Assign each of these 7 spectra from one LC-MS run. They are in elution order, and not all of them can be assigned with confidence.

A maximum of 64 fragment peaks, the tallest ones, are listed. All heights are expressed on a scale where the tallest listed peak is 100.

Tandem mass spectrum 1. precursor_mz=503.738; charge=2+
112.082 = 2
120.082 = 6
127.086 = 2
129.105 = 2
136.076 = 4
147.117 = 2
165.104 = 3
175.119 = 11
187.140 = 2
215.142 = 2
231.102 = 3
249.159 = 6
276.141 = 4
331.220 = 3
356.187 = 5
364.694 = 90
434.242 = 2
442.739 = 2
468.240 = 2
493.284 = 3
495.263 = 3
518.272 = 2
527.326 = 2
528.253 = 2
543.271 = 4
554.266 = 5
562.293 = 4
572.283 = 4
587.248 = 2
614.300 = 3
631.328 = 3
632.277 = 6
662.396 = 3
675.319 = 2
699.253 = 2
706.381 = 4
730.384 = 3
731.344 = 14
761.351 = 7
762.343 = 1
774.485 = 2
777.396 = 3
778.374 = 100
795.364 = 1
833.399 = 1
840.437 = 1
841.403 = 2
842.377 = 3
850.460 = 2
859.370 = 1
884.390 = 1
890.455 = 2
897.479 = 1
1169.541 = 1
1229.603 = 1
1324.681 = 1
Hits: no confident match

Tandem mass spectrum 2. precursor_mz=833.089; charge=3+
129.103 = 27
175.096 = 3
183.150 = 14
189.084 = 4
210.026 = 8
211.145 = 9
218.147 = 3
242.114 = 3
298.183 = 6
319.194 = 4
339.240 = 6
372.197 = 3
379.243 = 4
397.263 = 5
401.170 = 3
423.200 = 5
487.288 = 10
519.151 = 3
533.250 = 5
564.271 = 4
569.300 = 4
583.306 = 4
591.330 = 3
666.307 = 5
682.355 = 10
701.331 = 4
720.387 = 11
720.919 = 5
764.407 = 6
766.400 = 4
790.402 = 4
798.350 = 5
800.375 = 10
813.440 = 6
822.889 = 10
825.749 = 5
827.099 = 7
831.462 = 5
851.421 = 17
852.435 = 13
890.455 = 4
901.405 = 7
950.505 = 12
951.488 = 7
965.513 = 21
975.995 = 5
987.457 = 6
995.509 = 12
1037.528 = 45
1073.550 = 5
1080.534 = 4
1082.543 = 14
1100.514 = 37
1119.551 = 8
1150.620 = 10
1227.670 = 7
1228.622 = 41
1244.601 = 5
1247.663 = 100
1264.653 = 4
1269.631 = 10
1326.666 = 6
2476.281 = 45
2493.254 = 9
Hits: no confident match

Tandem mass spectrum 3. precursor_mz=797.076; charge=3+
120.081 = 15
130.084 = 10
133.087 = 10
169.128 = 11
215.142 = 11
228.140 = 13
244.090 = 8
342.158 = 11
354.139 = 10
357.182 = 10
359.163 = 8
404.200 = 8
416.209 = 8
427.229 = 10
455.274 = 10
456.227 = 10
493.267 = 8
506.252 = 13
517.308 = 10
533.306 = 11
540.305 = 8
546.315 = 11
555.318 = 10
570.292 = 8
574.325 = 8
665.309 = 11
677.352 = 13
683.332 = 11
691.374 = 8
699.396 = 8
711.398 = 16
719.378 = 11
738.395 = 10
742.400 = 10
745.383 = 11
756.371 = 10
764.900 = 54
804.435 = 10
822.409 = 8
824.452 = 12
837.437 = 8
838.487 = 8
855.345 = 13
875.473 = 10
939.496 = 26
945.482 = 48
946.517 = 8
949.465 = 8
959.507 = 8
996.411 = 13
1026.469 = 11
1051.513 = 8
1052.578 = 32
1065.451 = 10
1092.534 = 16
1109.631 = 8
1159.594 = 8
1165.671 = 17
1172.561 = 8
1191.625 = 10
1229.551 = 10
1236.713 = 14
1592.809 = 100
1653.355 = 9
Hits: not identified

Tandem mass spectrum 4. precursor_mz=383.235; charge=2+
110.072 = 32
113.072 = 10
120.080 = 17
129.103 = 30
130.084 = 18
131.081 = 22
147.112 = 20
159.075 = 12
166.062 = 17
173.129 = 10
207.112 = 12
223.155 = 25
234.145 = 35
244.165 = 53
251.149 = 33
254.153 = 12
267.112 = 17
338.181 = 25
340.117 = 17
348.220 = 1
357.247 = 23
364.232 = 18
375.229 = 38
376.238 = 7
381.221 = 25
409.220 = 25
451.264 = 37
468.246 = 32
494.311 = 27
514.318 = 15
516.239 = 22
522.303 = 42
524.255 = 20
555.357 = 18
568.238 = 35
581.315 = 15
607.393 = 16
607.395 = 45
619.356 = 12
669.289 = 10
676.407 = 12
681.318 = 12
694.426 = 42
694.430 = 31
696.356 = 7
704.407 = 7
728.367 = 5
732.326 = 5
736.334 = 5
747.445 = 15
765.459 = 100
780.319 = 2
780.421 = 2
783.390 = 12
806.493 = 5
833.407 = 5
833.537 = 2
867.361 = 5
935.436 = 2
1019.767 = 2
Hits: none found

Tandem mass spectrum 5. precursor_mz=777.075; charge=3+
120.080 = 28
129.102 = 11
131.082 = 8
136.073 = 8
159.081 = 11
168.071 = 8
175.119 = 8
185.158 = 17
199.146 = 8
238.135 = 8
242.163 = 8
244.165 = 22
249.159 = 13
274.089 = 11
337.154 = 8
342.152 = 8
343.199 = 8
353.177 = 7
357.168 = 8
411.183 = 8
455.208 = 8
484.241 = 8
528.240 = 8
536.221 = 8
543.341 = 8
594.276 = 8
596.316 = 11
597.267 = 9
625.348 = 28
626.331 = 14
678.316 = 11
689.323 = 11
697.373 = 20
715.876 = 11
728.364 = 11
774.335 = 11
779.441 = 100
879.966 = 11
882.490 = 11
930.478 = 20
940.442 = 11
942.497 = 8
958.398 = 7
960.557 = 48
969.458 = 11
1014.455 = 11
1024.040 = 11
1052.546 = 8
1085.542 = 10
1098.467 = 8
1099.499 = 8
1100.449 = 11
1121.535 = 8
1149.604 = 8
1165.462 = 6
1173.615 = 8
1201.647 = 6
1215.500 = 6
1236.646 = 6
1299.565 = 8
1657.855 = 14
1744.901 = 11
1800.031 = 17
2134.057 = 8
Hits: unassigned

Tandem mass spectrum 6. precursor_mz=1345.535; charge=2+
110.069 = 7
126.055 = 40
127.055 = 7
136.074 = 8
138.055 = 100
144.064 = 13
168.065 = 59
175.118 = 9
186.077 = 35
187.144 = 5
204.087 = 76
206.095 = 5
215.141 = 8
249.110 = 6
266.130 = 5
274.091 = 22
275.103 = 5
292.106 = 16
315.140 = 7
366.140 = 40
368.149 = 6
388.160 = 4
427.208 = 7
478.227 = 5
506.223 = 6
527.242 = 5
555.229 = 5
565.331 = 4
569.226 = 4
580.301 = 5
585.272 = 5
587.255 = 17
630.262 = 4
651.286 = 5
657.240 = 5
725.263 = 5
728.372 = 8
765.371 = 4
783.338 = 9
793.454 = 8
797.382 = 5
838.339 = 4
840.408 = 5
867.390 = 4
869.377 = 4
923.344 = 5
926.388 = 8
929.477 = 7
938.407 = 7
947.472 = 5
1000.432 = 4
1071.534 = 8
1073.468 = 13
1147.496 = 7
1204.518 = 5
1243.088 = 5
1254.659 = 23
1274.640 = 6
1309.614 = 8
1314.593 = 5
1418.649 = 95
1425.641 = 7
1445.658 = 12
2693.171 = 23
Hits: unknown

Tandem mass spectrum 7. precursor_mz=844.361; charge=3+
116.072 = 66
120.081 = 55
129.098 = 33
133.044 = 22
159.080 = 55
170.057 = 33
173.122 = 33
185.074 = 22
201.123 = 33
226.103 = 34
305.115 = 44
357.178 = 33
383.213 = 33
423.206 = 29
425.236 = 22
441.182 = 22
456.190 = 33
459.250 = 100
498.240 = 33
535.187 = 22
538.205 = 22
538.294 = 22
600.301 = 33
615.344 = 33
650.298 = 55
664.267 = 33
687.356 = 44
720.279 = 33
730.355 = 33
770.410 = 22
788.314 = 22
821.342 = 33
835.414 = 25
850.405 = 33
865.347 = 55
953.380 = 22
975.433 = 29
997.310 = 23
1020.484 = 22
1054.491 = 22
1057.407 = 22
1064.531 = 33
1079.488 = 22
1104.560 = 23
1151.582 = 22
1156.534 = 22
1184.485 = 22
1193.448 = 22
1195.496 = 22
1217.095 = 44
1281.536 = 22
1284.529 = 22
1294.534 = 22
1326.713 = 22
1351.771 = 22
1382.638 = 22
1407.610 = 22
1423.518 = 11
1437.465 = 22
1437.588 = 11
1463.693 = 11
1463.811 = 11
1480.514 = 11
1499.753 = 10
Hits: no reliable match

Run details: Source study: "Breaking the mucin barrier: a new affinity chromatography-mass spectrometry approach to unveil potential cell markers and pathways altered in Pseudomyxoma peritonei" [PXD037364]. The study covers Homo sapiens and Trypanosoma cruzi cruzi. The study develops an affinity chromatography protocol to deplete glycoproteins, albumin and immunoglobulins from mucinous pseudomyxoma peritonei tumours so that their proteome can be measured. Soft and hard mucin samples from low- and high-grade tumours were compared with control appendix and normal colon tissue by SWATH label-free quantification. The digesting enzyme was trypsin. The instrument was TripleTOF 6600.